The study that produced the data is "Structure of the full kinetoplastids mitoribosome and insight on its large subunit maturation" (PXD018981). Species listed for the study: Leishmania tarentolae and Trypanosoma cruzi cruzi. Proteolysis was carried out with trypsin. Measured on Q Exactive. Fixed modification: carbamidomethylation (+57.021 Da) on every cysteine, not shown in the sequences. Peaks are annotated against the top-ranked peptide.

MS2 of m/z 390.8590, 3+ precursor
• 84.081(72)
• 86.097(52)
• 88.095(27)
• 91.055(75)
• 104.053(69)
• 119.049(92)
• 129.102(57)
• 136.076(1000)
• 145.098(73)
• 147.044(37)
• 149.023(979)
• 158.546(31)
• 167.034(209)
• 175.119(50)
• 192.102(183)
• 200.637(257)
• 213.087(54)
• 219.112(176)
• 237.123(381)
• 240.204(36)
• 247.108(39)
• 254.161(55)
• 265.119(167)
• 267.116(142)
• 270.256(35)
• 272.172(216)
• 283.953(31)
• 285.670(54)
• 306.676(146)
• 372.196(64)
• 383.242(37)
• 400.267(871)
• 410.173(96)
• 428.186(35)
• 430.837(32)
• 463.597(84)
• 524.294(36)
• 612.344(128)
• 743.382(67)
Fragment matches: 136.08 = Imm-Y, 400.27 = y3, 237.12 = a2, 200.64 = y3++, 265.12 = b2, 306.68 = y5++, 612.34 = y5, 410.17 = b3-H2O, 84.08 = Imm-K-NH3, 104.05 = Imm-M, 743.38 = y6, 372.20 = y6++, 129.10 = y1-H2O, 254.16 = internal PR, 213.09 = internal PD, 247.11 = b2-H2O, 383.24 = y3-NH3, 428.19 = b3
Top hit: YTYMPDPRK (high)
Elemental formula: C53H79N13O15S
Calculated monoisotopic mass: 1169.5539 Da
Share of listed intensity explained: 58%
Cleavages seen: 4 of 8
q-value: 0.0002